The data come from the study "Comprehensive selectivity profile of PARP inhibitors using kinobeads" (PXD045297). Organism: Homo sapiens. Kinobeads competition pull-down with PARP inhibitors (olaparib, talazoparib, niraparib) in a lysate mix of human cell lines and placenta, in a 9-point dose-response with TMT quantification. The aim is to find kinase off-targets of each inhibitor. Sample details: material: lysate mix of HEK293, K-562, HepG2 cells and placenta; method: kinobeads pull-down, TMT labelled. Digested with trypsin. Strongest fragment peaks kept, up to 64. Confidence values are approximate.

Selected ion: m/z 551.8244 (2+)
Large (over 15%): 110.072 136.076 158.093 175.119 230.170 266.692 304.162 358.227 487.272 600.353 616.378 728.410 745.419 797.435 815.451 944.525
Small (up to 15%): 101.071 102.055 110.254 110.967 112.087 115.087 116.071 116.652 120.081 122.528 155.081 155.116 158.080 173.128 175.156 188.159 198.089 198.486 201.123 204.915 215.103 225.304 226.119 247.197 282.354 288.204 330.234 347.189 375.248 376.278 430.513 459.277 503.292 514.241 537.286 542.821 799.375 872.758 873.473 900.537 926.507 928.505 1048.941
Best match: (tmt)-QELQSIR
P(correct): 0.98
Modifications: a TMT 6/10/11-plex tag on the N-terminus | Elemental formula: C44[13C]4H84N13[15N]O15 | Precursor mass error: -0.2 ppm | Share of listed intensity explained: 64% | Cleavages seen: 6 of 6 | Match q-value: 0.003 | Protein: Tyrosine-protein kinase Fes/Fps (FES, P07332) | Location: 812-818 | Order not fixed by the main ion series: none
Annotation:
175.119,y1
230.170,tag ion
487.272,b2
728.410,b4
600.353,b3
815.451,b5
158.093,y1-NH3
745.419,y6
797.435,b5-H2O
358.227,b1
616.378,y5
330.234,a1
112.087,immonium R-NH3
503.292,y4
173.128,internal-SI-CO
101.071,immonium Q
459.277,a2
288.204,y2
542.821,prec-H2O^2
201.123,internal-SI
102.055,immonium E